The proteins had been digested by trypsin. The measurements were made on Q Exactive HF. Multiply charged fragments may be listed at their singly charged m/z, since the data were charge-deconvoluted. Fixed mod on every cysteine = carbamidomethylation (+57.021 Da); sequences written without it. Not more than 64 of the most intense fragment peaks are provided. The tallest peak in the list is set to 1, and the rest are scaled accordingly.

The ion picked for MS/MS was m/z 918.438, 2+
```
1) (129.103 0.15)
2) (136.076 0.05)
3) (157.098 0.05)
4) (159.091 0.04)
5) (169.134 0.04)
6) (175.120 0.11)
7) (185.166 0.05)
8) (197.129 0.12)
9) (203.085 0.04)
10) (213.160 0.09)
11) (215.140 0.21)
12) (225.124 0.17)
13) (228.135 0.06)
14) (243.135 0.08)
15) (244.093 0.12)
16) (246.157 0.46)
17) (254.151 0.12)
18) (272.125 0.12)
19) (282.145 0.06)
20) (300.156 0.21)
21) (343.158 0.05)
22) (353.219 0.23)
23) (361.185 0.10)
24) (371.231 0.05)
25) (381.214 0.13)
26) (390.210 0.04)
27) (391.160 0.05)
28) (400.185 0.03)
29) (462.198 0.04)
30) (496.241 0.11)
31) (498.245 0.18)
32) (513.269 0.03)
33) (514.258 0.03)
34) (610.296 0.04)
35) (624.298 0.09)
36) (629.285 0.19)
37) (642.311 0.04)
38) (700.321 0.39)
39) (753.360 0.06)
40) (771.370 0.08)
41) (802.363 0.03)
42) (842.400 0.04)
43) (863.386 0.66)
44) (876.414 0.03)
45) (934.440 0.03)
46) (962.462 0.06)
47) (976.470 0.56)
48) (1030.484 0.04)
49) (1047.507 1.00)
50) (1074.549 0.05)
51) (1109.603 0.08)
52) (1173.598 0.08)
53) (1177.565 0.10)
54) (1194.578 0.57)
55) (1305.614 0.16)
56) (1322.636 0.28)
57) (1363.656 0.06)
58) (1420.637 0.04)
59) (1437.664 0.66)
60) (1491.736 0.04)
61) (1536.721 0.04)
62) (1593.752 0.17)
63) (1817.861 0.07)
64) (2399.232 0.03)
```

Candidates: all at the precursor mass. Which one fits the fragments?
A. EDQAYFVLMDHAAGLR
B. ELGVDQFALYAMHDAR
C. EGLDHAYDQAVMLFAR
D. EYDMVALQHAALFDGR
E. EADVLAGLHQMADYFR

Final answer: B, ELGVDQFALYAMHDAR. Matched b and y ion counts: 2 for A, 17 for B, 4 for C, 1 for D and 2 for E.

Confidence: 0.99
Peaks accounted for:
175.12	y1
246.16	y2
361.19	y3
498.25	y4
629.29	y5
700.32	y6
863.39	y7
976.47	y8
1047.51	y9
1194.58	y10
1322.64	y11
1437.66	y12
1536.72	y13
1593.75	y14
243.14	b2
300.16	b3
642.31	b6
1030.48	y9-NH3
1305.61	y11-NH3
1420.64	y12-NH3
225.12	b2-H2O
282.15	b3-H2O
381.21	b4-H2O
496.24	b5-H2O
624.30	b6-H2O
771.37	b7-H2O
842.40	b8-H2O
215.14	a2
129.10	GV-CO internal
157.10	GV internal
203.09	AM internal
244.09	DQ internal
272.13	GVD internal
391.16	DQF internal
400.19	GVDQ internal
462.20	DQFA internal
136.08	Imm-Y